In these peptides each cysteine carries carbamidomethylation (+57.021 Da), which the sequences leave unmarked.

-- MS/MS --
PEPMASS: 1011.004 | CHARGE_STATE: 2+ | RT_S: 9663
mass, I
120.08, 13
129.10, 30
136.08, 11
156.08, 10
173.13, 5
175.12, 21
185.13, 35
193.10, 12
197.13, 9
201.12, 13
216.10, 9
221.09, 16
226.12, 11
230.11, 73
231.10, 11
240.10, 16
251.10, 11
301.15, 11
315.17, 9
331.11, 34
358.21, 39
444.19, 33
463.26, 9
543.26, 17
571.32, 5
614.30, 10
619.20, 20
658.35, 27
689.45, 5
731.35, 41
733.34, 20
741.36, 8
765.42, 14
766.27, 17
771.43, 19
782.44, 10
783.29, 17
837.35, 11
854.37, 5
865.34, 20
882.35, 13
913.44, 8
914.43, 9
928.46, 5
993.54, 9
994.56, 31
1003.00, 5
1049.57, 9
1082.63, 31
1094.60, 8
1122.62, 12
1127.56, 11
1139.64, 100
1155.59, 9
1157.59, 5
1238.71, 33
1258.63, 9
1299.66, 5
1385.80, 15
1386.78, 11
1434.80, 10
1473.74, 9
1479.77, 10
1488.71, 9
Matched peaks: immonium F at 120.08, immonium Y at 136.08, int(IS-CO) at 173.13, a2 at 193.10, int(IS) at 201.12, b2 at 221.09, y2 at 230.11, int(SNV) at 301.15, int(ISN) at 315.17, y3 at 358.21, y5 at 571.32, b6-NH3 at 619.20, y6 at 658.35, b7-NH3 at 766.27, y7 at 771.43, b7 at 783.29, b8-NH3 at 865.34, y10 at 1082.63, y11-NH3 at 1122.62, y11 at 1139.64, y12 at 1238.71
Call: GYEN(+0.98)GNFVGPTIISNVKPN (prob. 95%)
Elemental formula: C90H137N23O30; Monoisotopic mass: 2019.9902 Da; Backbone bonds with an ion: 9 of 18; Organism: Homo sapiens; Observed mass: 2019.993 Da

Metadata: The analysed material came from Homo sapiens. FFPE prostatectomy tissue protein extracts, spiked with a super-SILAC standard, FASP digestion, strong anion exchange (SAX) fractionation into six fractions, LC-MS/MS on a Q Exactive. Sample details: material: FFPE prostate tissue; method: super-SILAC spike-in, SAX fractionation, Q Exactive. Fragmented by HCD.